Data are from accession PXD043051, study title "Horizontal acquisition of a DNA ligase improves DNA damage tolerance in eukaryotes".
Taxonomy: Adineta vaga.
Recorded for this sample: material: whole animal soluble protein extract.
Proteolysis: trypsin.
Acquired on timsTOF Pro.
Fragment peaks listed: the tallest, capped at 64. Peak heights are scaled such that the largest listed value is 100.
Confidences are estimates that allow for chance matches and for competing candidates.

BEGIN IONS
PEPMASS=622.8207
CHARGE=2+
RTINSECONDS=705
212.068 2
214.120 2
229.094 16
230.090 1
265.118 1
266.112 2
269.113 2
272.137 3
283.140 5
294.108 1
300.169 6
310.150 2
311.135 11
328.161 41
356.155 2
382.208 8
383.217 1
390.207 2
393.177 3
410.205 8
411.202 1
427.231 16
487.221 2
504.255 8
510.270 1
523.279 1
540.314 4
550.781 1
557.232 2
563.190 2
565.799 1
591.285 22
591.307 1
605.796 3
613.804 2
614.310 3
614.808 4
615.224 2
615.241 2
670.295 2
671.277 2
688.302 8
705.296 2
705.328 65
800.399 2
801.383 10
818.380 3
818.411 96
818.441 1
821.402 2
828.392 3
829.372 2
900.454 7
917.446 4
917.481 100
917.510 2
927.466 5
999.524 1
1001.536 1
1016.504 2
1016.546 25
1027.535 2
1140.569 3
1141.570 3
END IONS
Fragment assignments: 390.207 y3 +TNR; 504.255 y4 +N; 591.285 y5 +S; 705.328 y6 +N; 818.411 y7 +I; 917.481 y8 +V; 1016.546 y9 +V; 565.799 y10^2 +N; 229.094 b2 +NN; 328.161 b3 +V; 427.231 b4 +V; 540.314 b5 +I; 272.137 y2-NH3; 487.221 y4-NH3; 688.302 y6-NH3; 800.399 y7-H2O; 801.383 y7-NH3; 900.454 y8-NH3; 999.524 y9-NH3; 212.068 b2-NH3; 310.150 b3-H2O; 311.135 b3-NH3; 410.205 b4-NH3; 300.169 a3; 614.310 prec-NH3^2; 214.120 NV internal
Matches:
  NNVVINSNTNR (secure, 99%)
Chemical formula: C49H85N19O19 | Explained intensity: 84% | Bond coverage: 8 of 10 | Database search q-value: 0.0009 | Neutral mass: 1243.627 Da | Stretches of unproven order: T9-R11